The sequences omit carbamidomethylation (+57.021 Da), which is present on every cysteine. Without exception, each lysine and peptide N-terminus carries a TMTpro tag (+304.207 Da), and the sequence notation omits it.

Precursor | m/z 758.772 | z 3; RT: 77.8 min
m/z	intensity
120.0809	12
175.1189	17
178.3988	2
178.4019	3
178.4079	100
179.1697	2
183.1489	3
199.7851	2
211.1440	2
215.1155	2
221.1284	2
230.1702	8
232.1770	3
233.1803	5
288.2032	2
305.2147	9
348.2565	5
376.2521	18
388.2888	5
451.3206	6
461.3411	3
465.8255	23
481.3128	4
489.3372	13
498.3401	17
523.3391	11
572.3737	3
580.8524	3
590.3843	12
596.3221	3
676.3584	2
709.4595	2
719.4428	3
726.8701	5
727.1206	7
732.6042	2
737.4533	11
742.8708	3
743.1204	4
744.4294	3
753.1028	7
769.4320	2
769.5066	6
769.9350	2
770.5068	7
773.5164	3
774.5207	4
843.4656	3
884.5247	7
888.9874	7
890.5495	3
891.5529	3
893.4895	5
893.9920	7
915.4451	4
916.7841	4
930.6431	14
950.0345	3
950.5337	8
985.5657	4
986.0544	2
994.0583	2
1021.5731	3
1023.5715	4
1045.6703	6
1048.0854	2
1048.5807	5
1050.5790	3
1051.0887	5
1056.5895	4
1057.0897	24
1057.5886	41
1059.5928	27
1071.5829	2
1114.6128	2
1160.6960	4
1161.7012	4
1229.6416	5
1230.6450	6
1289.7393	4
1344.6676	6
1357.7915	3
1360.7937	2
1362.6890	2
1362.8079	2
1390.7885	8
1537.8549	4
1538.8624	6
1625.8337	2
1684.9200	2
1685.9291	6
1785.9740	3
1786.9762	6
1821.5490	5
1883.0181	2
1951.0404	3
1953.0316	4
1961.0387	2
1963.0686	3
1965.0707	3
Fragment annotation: 175.1189 is y1 | 288.2032 is y2 | 498.3401 is y4 | 930.6431 is y5 | 465.8255 is y5^2 | 1045.6703 is y6 | 523.3391 is y6^2 | 1160.6960 is y7 | 580.8524 is y7^2 | 1289.7393 is y8 | 1390.7885 is y9 | 1537.8549 is y10 | 769.4320 is y10^2 | 1684.9200 is y11 | 1785.9740 is y12 | 893.4895 is y12^2 | 950.0345 is y13^2 | 376.2521 is b1 | 489.3372 is b2 | 590.3843 is b3 | 737.4533 is b4 | 884.5247 is b5 | 985.5657 is b6 | 1114.6128 is b7 | 1229.6416 is b8 | 1344.6676 is b9 | 888.9874 is b10^2 | 994.0583 is b12^2 | 481.3128 is y4-17 | 572.3737 is b3-18 | 719.4428 is b4-18 | 348.2565 is a1 | 461.3411 is a2 | 709.4595 is a4 | 753.1028 is parent-17^3 | 120.0809 is immonium F | 305.2147 is cleaved tag | 769.9350 is y10^2 iso1 | 893.9920 is y12^2 iso1 | 1161.7012 is y7 iso1 | 1230.6450 is b8 iso1 | 1538.8624 is y10 iso1
Leading candidate: AITFFTEDDKPLLR
Match confidence: firm
Modifications: only the fixed ones
Elemental formula: C93[13C]14H170N20[15N]4O29
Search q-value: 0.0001
Source protein: Probable ATP-dependent RNA helicase DDX52 (DDX52, Q9Y2R4)

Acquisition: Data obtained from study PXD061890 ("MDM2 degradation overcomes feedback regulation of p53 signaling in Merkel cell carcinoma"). Source organism: Homo sapiens. Protease for the digest: trypsin. The spectra come from Orbitrap Fusion Lumos, and fragmentation was by HCD.